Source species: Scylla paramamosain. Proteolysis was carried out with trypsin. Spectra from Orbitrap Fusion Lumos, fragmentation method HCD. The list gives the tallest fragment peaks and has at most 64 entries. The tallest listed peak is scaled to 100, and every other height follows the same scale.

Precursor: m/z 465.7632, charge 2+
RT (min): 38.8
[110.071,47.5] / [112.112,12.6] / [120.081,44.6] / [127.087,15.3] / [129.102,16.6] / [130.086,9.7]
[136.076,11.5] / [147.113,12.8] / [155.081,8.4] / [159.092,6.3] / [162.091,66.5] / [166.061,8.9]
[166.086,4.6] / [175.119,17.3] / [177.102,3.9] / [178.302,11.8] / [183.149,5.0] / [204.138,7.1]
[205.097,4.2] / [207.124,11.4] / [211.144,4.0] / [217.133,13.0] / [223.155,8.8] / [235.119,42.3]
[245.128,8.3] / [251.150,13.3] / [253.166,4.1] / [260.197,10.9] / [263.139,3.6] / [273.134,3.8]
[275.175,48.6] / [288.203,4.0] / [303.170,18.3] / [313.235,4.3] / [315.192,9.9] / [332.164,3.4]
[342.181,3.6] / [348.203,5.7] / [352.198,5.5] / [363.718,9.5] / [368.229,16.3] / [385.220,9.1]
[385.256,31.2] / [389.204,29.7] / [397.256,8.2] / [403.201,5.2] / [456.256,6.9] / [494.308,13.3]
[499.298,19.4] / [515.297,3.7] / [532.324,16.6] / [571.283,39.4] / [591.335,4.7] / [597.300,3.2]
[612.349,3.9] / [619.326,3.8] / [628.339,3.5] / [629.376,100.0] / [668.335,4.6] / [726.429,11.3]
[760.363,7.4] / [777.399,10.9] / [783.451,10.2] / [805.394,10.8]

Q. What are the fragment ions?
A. {"y1 +R": 175.12, "y2 +I": 288.20, "y3 +P": 385.26, "y4 +F": 532.32, "y5 +P": 629.38, "y5++": 315.19, "y6 +P": 726.43, "y6++": 363.72, "y7 +G": 783.45, "b2 +FG": 205.10, "y3-NH3": 368.23, "y4-NH3": 515.30, "y5-NH3": 612.35, "a2": 177.10, "internal PPF": 342.18, "Imm-F": 120.08}

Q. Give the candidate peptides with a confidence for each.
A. FGPPFPIR
Estimated confidence: 99%
Could also be: none